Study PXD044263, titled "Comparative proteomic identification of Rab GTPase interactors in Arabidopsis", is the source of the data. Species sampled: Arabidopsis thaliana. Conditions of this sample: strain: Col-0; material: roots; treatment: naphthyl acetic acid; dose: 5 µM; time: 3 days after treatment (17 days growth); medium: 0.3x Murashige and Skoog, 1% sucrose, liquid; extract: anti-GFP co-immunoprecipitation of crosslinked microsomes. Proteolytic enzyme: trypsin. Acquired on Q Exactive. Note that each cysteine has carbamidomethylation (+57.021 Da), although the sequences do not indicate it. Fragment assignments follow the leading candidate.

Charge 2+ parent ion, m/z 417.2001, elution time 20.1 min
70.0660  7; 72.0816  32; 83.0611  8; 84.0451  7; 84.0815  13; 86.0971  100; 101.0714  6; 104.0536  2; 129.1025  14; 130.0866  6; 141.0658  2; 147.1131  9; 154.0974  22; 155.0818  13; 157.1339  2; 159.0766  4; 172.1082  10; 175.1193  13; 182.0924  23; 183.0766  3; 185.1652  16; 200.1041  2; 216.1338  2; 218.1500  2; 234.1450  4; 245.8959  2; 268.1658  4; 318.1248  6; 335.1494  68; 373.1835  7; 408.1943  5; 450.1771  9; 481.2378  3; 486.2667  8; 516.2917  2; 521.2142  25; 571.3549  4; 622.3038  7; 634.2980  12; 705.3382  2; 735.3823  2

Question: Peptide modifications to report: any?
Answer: No.

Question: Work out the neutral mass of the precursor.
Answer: 832.386 Da [(m/z − 1.00728) × 2].

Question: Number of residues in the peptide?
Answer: 7 residues.

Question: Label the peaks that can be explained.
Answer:
- y1, 175.1193
- y2, 335.1494
- y3, 450.1771
- y4, 521.2142
- y5, 634.2980
- y6, 705.3382
- b2, 200.1041
- y2-NH3, 318.1248
- b2-H2O, 182.0924
- b2-NH3, 183.0766
- b5-H2O, 481.2378
- a1, 101.0714
- a2, 172.1082
- precursor-H2O 2+, 408.1943
- imm(Q-NH3), 84.0451
- imm(L/I), 86.0971

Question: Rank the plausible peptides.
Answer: QAIADCR (confidence 99%)

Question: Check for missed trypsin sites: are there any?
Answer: No, none.

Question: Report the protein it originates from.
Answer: Calcium-transporting ATPase 1, endoplasmic reticulum-type (ECA1, P92939), residues 637 to 643; the same sequence is also encoded elsewhere (other genes: 6).